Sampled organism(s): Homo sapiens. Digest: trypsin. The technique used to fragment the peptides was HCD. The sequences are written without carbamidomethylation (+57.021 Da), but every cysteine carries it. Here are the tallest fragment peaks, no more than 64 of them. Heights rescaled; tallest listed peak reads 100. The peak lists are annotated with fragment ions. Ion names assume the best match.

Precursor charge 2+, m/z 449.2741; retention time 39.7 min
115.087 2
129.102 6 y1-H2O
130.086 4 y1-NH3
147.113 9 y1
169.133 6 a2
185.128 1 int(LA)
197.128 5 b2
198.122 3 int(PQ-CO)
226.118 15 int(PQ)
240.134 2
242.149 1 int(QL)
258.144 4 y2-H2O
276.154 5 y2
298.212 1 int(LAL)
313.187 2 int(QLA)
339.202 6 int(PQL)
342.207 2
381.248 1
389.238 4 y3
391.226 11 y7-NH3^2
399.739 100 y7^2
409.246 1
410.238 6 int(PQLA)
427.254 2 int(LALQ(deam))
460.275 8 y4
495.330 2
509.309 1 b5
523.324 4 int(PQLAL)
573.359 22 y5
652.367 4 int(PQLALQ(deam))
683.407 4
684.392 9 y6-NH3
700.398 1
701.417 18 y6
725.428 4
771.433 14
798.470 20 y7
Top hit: VPQLALQ(deam)K [near certain]
PTMs: deamidation on Q7
Formula: C41H72N10O12
Error: +0.6 ppm
Matched intensity: 89%
Organism: Homo sapiens
Neutral mass: 896.534 Da
Residues the ladder does not order: none